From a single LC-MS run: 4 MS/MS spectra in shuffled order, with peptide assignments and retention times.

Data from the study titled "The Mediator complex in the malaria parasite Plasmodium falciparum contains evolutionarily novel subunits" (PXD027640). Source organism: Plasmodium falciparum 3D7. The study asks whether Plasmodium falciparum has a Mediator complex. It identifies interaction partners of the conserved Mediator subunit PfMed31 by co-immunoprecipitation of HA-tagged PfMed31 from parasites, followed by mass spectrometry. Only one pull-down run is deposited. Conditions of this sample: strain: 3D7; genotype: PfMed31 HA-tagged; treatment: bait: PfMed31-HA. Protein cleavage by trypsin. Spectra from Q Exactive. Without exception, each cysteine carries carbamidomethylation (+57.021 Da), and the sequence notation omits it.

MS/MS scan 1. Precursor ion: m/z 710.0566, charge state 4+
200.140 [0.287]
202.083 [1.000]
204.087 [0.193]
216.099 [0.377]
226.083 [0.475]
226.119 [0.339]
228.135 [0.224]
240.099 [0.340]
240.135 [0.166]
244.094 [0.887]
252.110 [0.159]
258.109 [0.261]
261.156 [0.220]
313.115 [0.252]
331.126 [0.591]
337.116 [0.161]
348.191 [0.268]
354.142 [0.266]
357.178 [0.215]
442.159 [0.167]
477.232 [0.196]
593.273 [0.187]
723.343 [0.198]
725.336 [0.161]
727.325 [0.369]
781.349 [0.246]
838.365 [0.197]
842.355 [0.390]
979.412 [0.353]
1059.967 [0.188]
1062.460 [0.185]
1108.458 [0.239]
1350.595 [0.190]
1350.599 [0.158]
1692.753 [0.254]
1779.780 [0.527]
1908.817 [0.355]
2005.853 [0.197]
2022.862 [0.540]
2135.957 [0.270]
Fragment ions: y2 261.156; y3 348.191; y4 477.232; y6 727.325; y7 842.355; y8 979.412; y9 1108.458; y11 1350.595; y12^2 725.336; y14 1692.753; y15 1779.780; y16 1908.817; y17 2022.862; y18 2135.957; b2 202.083; b3 331.126; y13-17^2 781.349; y14-17^2 838.365; y17-17 2005.853; y18-17^2 1059.967; b3-18 313.115; b4-17 442.159; internal LN-28 200.140; internal NE-28 216.099; internal NE-18 226.083; internal LN 228.135; internal EQ-18 240.099; internal NE 244.094; internal EQ 258.109; internal NEL 357.178
Proposed peptides:
- SNEQNELNESNEVNKEHDSYESNK [99%]
Elution time: 10.8 minutes

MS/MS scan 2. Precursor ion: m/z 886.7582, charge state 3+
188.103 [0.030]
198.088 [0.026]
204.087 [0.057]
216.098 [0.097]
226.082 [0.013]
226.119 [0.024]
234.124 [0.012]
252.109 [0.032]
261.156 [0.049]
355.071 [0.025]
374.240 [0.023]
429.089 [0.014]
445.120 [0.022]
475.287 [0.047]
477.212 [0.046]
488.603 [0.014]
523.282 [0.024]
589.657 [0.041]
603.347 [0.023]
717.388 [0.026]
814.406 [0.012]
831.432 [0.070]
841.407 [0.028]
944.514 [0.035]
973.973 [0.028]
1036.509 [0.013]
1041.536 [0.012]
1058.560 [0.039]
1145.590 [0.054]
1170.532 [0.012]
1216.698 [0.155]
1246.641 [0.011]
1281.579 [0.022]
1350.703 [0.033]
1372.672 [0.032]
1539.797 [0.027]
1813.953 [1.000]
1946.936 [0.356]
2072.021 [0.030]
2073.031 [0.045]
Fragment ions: y2 261.156; y3 374.240; y4 475.287; y5 603.347; y6 717.388; y7 831.432; y8 944.514; y9 1058.560; y10 1145.590; y11 1246.641; b2 216.098; b4 477.212; b10 1170.532; y7-17 814.406; y9-17 1041.536; b2-18 198.088; a2 188.103
Proposed peptides:
- NTNFINHNTNQNTSNINNQTLNK [99%]
Elution time: 15.1 minutes

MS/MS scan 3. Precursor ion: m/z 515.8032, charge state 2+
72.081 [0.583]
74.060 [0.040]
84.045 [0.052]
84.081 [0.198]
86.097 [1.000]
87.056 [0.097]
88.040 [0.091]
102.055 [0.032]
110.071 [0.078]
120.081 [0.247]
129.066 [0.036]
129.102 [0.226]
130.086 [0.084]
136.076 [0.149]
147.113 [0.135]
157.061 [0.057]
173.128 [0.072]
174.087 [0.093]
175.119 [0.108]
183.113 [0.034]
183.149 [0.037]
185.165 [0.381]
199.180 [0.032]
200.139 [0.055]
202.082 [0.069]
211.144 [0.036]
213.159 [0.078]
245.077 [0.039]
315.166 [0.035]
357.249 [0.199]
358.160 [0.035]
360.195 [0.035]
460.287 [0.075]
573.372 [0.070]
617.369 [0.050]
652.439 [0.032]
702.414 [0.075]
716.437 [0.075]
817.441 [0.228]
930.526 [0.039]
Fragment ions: y1 147.113; y3 357.249; y5 617.369; y6 716.437; b2 202.082; b3 315.166; y1-18 129.102; y1-17 130.086; y6-64 652.439; a1 87.056; a2 174.087; internal IP-28 183.149; internal LV-28 185.165; internal IP 211.144; internal LV 213.159; internal LVM[Oxidation] 360.195; Imm-V 72.081; Imm-K-17 84.081; Imm-L/I 86.097
Proposed peptides:
- NSLVM[Oxidation]IPLK [99%]
Elution time: 28.7 minutes

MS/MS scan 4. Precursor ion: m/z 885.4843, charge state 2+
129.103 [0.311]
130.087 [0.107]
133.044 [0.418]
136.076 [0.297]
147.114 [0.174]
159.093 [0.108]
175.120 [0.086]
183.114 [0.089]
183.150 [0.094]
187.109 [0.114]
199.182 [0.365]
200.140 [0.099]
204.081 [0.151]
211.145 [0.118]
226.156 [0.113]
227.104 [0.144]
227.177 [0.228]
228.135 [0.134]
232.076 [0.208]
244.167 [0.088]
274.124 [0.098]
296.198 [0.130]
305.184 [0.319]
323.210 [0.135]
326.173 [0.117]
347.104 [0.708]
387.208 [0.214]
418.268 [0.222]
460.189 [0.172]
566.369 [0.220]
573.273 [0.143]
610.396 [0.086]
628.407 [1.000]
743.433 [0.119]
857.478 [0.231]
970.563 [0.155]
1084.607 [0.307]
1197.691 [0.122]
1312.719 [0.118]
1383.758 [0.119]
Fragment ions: y1 147.114; y3 305.184; y4 418.268; y6 628.407; y7 743.433; y8 857.478; y9 970.563; y10 1084.607; y11 1197.691; y12 1312.719; y13 1383.758; b2 227.177; b3 387.208; b5 573.273; y1-18 129.103; y1-17 130.087; y6-18 610.396; a2 199.182; internal PL-28 183.150; internal IN-28 200.140; internal CA-28 204.081; internal PL 211.145; internal IN 228.135; internal CA 232.076; internal LC 274.124; internal DPL 326.173; internal CAD 347.104; internal LCAD 460.189; Imm-C(cam) 133.044
Proposed peptides:
- LLCADINLNDPLLGTK [90%]
Elution time: 42.8 minutes